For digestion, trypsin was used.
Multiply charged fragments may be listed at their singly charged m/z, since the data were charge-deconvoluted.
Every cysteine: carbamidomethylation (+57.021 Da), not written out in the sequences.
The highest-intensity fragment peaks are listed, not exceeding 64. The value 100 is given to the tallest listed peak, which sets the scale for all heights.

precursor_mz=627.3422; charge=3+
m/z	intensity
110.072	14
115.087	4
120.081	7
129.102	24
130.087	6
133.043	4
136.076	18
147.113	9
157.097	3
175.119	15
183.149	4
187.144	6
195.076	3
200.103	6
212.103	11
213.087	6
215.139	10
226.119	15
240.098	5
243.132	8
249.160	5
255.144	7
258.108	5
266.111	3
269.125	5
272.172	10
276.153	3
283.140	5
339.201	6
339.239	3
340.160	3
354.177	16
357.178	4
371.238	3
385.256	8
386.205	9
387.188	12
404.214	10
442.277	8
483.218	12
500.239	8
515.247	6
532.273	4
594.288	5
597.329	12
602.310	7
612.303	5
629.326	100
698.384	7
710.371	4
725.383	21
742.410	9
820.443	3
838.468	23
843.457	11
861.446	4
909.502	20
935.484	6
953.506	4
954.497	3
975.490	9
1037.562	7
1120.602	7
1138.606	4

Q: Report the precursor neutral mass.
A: Mass (neutral) 1879.005 Da, computed as (m/z − 1.00728) × 3.

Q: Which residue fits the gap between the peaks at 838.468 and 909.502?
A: The residue matching the gap of 71.034 is alanine (A), residue mass 71.037.

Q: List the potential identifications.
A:
- KPLQEELAQTLPQQEK, high, 99%

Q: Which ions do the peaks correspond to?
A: y5+ 629.326, y1-H2O+ 129.102, b7+ 838.468, b6+ 725.383, b8+ 909.502, internal-PQQ 354.177, internal-PQ 226.119, internal-PQQE 483.218, y3-NH3+ 387.188, y7+ 843.457, y3+ 404.214, internal-TL 215.139, y3-H2O+ 386.205, y1+ 147.113, y6+ 742.410, internal-EL 243.132, internal-LQEE 500.239, b9+ 1037.562, b10-H2O+ 1120.602, internal-PLQ 339.201, y4-NH3+ 515.247, internal-TL-CO 187.144, internal-AQ 200.103, y1-NH3+ 130.087, internal-QE 258.108, internal-QE-H2O 240.098, y5-NH3+ 612.303, y4+ 532.273, internal-PLQEEL 710.371, y8-H2O+ 953.506, b10+ 1138.606, b3+ 339.239, y2+ 276.153, y8-NH3+ 954.497

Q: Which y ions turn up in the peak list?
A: y1, y2, y3, y4, y5, y6 and y7.

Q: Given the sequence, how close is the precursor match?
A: Error -0.2 ppm vs. calculated m/z 627.3423.

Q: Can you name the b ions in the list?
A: b3, b6, b7, b8, b9 and b10.

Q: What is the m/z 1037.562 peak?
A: mz=1037.562; ion=b9+; description=the first 9 residues (KPLQEELAQ), charge 1+